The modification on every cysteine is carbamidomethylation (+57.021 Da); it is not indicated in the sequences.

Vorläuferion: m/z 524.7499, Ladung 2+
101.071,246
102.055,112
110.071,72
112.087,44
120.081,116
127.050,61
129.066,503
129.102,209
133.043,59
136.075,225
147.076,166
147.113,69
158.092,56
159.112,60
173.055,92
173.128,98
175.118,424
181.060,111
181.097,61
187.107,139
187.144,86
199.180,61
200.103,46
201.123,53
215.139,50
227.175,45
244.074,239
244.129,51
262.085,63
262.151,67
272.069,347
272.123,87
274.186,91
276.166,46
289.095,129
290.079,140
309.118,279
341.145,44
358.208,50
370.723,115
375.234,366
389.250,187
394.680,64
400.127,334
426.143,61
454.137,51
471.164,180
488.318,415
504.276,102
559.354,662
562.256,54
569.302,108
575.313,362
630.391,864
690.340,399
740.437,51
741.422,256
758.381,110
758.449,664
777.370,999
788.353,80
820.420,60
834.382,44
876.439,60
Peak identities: 175.118 = y1 +R, 276.166 = y2 +T, 389.250 = y3 +L, 504.276 = y4 +D, 575.313 = y5 +A, 690.340 = y6 +D, 777.370 = y7 +S, 876.439 = y8 +V, 173.055 = b2 +GD, 272.123 = b3 +V, 158.092 = y1-NH3, 341.145 = b4-H2O, 244.129 = a3, 112.087 = imm(R-NH3)
Best candidate: GDVSDADLTR, probability 0.99
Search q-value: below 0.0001
Neutral mass: 1047.485 Da
Apparently also in the isolation window: ECQAALTVR (2+), giving 274.186 = y2, 290.079 = b2, 375.234 = y3, 488.318 = y4, 559.354 = y5, 630.391 = y6, 758.449 = y7

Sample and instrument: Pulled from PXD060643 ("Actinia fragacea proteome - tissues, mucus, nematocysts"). The biological source of the sample is Actinia fragacea. Recorded for this sample: material: nematocysts; extract: SDT buffer protein extract, trypsin digest. The peptides come from proteins digested with trypsin. Recorded on Q Exactive HF.